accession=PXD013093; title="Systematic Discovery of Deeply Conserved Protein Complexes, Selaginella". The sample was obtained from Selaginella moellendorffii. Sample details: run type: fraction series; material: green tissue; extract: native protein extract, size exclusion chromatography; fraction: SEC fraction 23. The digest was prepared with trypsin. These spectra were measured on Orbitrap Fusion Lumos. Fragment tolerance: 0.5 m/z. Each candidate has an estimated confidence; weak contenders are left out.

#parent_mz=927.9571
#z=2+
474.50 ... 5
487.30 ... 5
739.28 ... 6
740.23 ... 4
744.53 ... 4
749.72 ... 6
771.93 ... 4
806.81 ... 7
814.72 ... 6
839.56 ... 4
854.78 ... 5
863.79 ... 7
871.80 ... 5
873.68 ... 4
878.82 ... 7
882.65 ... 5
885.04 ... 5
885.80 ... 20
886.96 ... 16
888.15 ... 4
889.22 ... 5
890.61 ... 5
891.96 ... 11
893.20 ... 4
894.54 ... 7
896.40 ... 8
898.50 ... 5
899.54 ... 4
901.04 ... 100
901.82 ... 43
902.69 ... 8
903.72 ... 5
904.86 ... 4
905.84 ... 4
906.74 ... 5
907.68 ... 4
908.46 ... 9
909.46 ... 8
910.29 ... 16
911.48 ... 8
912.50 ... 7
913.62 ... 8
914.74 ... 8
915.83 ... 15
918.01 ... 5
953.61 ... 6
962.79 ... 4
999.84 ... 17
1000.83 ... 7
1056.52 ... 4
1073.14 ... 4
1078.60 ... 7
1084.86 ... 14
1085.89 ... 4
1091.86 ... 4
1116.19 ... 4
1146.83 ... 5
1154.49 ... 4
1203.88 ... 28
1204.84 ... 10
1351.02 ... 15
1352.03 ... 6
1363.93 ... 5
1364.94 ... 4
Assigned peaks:
474.50 y4
885.80 y8
999.84 y9
1146.83 y10
1203.88 y11
1351.02 y12
487.30 b4-H2O
839.56 b7-NH3
953.61 b8-NH3
1363.93 b12-H2O
1000.83 y9 iso1
1204.84 y11 iso1
1352.03 y12 iso1
1364.94 b12-H2O iso1
Proposed peptides:
- ENNFFGM(ox)NPSQVTLLK 99%
Molecular formula: C82H127N21O26S
Calculated monoisotopic mass: 1853.8982 Da
Error: +0.8 ppm
Bonds covered: 6 of 15
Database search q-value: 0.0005
Source protein: UTP-monosaccharide-1-phosphate uridylyltransferase (SELMODRAFT_118485, D8SJG4)
Taxon: Selaginella moellendorffii
Precursor neutral mass: 1853.900 Da